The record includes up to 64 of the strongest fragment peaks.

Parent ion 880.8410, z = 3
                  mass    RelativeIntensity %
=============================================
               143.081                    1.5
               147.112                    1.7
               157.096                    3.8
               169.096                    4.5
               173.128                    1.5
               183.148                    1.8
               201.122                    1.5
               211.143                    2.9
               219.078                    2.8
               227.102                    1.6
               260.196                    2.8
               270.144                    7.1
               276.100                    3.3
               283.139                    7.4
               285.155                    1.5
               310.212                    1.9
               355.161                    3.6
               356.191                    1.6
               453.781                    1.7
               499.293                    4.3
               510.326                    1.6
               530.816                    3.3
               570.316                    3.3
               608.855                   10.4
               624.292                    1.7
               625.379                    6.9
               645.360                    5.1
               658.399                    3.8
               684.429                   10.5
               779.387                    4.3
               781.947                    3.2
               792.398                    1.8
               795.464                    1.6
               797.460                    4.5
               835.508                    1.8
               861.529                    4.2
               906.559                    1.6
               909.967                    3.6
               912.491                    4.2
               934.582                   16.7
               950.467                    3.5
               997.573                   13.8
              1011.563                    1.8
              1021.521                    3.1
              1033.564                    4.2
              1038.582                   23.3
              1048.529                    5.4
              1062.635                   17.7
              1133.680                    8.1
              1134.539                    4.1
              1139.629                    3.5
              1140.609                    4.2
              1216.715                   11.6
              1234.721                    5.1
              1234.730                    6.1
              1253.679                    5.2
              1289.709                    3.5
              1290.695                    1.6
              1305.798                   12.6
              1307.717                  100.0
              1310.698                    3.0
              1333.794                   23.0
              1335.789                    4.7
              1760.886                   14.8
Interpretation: GVAGALRPLVQATVPATPEQPVLDLK, 0.99
Mods: none
Monoisotopic mass: 2639.5010 Da
Precursor mass error: +0.1 ppm
Matched intensity: 71%
Bond coverage: 15 of 25
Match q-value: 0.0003
Precursor neutral mass: 2639.501 Da
Order not fixed by the main ion series: G1-V2, A3-G4, L6-R7, P8-L9, P15-A16, P18-Q20, P21-D24
Assignments:
147.112,y1
260.196,y2
684.429,y6
1038.582,y9
1139.629,y10
570.316,y10^2+
1307.717,y12
157.096,b2
285.155,b4
356.191,b5
625.379,b7
835.508,b9
934.582,b10
1062.635,b11
1133.680,b12
1234.730,b13
1333.794,b14
795.464,y7-17
1289.709,y12-18
1290.695,y12-17
645.360,y12-18^2+
1216.715,b13-18
608.855,b13-18^2+
658.399,b14-18^2+
1305.798,a14
169.096,int(PA)
173.128,int(TV-28)
183.148,int(PL-28)
201.122,int(TV)
211.143,int(PL)
227.102,int(PE)
270.144,int(PAT)
310.212,int(PLV)
355.161,int(PEQ)

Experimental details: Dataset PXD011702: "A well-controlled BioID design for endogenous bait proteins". The sample material stems from Homo sapiens. Recorded for this sample: strain: HCT116; material: cells; treatment: doxorubicin and biotin; dose: doxorubicin 1 µM; biotin 50 µM; time: 24 h; medium: McCoy's 5A with dialyzed FBS; extract: streptavidin enrichment of biotinylated proteins. Peptides were produced with trypsin as the protease. Analysis was carried out on Q Exactive. Processing: isotope clusters collapsed and converted to charge 1; other peaks left as measured.